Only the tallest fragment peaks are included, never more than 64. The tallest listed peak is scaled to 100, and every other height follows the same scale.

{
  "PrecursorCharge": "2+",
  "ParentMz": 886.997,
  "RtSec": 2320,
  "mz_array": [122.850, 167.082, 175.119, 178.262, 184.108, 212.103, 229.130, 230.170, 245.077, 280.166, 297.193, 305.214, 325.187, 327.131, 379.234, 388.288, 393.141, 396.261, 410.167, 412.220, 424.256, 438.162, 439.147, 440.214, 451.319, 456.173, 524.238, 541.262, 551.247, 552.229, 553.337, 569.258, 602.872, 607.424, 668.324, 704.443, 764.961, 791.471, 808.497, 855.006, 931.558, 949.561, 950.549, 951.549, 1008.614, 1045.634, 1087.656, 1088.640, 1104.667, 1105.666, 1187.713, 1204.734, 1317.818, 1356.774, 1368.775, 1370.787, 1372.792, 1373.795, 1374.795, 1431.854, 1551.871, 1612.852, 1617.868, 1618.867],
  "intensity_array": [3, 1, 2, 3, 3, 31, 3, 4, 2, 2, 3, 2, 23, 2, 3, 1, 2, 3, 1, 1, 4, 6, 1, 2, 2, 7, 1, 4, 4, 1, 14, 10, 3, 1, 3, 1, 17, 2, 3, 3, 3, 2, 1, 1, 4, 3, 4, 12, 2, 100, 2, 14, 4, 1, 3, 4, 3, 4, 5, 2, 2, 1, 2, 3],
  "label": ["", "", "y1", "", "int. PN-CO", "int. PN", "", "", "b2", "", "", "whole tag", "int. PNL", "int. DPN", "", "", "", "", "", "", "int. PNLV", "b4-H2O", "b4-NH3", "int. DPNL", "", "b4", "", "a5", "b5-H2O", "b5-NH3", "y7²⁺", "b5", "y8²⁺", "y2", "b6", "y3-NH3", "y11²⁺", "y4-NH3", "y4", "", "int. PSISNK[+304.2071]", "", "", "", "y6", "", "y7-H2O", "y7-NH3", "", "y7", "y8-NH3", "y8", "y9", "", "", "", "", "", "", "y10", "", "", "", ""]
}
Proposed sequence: EDPNLVPSISNK[+304.2071]R - 99%
Modified residues: a TMTpro tag on K12
Chemical formula: C70[13C]7H130N20[15N]2O25
Calculated mass: 1771.9753 Da
Cleavages seen: 9 of 12
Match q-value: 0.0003
Residues the ladder does not order: E1-D2, S8-I9, S10-N11

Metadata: Biological source: Mus musculus. Conditions of this sample: material: heart. The protease used was trypsin. Mass spectrometer Orbitrap Fusion Lumos, fragmentation HCD.